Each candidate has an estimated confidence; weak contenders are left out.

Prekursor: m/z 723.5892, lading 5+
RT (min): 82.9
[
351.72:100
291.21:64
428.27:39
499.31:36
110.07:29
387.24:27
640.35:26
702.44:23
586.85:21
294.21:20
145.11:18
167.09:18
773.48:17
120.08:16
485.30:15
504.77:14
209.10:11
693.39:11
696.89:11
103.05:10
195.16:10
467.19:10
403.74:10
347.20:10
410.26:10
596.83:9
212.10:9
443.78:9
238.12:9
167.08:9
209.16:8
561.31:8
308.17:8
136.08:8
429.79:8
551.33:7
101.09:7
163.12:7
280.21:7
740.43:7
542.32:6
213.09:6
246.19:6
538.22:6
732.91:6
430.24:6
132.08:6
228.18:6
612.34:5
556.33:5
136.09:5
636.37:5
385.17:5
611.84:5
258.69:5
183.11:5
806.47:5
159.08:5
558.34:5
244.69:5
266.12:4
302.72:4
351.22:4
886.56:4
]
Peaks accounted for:
- y1 +K[iTRAQ4plex], 291.21
- y2 +H, 428.27
- y3 +A, 499.31
- y4 +H[Carbamidomethyl], 693.39
- y4^2, 347.20
- y5 +L, 806.47
- y5^2, 403.74
- y7^2 +SD, 504.77
- y8^2 +L, 561.31
- y9^2 +A, 596.83
- y10^2 +S, 640.35
- y11^2 +L, 696.89
- b1^2 +[iTRAQ4plex]-K[iTRAQ4plex], 209.16
- b2^2 +V, 258.69
- b3^2 +A, 294.21
- b4 +D, 702.44
- b4^2, 351.72
- b5 +A, 773.48
- b5^2, 387.24
- b6 +L, 886.56
- b6^2, 443.78
- b8^2 +TN, 551.33
- b9^2 +A, 586.85
- b12^2 +VAH, 740.43
- y2-H2O, 410.26
- b7-H2O^2, 485.30
- b8-H2O^2, 542.32
- internal-SA, 159.08
- internal-AH, 209.10
- internal-PN, 212.10
- internal-H[Carbamidomethyl]A, 266.12
- internal-LH[Carbamidomethyl], 308.17
- internal-HVDD, 467.19
- imm H, 110.07
- tag ion, 145.11
Best match: [iTRAQ4plex]-K[iTRAQ4plex]VADALTNAVAHVDDMPNALSALSDLH[Carbamidomethyl]AHK[iTRAQ4plex]
Confidence in the match: likely
Not ruled out: nothing close

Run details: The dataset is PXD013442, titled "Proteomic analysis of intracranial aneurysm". Species: Homo sapiens. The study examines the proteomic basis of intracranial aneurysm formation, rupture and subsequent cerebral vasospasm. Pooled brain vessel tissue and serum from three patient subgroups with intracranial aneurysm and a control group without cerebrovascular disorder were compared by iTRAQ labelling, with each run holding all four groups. The sample: material: brain vessel tissue; groups in itraq mix: control and three intracranial aneurysm subgroups (pooled). The sample was digested using trypsin. Spectra were recorded on LTQ Orbitrap using HCD fragmentation.